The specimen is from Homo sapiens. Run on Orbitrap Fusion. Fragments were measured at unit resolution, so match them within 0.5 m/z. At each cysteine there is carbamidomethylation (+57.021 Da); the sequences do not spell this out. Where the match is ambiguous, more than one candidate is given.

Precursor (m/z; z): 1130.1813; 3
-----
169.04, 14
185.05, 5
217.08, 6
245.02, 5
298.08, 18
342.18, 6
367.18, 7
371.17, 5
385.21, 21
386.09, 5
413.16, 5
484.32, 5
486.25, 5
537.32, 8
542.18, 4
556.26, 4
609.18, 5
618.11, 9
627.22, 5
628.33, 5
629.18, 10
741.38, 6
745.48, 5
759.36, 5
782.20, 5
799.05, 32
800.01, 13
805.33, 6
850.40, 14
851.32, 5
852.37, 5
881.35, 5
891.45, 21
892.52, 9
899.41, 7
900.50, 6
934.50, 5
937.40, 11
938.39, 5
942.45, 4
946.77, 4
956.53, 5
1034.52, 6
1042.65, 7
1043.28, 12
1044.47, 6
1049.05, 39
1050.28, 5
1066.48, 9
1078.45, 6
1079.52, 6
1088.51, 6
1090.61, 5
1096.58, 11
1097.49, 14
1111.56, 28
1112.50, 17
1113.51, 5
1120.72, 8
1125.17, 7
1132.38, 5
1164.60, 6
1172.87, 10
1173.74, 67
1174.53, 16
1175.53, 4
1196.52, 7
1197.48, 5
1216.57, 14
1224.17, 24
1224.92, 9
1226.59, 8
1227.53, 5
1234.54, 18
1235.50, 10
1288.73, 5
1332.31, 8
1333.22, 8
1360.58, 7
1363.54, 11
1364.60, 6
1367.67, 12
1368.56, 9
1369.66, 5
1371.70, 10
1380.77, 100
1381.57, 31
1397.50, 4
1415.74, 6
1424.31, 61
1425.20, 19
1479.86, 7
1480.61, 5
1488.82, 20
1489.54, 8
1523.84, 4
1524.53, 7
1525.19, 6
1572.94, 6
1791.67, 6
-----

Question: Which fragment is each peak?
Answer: 1380.77 [y28^2], 1173.74 [y24^2], 1424.31 [y29^2], 1049.05 [y32^3], 1224.17 [y25^2], 385.21 [a4], 1488.82 [y30^2], 1234.54 [y12], 850.40 [y8], 1216.57 [y12-18], 1043.28 [b10], 1096.58 [y22^2], 1363.54 [y13], 937.40 [y9], 629.18 [b6], 1371.70 [y28-18^2], 1235.50 [y12 isotope], 1066.48 [y10], 618.11 [y12^2], 1226.59 [b25^2], 1332.31 [y27^2], 537.32 [y5], 1125.17 [y23^2], 1572.94 [y32^2], 1364.60 [y13 isotope], 217.08 [a2], 1044.47 [b10 isotope], 342.18 [b3], 245.02 [b2], 851.32 [y8 isotope], 185.05 [y1], 1288.73 [y26^2], 938.39 [y9 isotope], 413.16 [b4], 942.45 [b9], 542.18 [b5]

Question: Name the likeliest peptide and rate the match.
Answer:
* DEPAESPSETPGPR[Label:13C(6)15N(4)]PAGPAGDEPAESPSETPGPR[Label:13C(6)15N(4)] (0.99)

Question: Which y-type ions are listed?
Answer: y1, y5, y8, y9, y10, y12, y13, y22, y23, y24, y25, y26, y27, y28, y29, y30 and y32.

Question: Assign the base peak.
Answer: The m/z 1380.77 peak is y28^2, meaning the last 28 residues (PSETPGPRPAGPAGDEPAESPSETPGPR), charge 2+.

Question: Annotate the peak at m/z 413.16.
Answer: Peak at m/z 413.16, assigned b4: the first 4 residues (DEPA), charge 1+.

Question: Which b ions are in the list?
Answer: b2, b3, b4, b5, b6, b9, b10 and b25.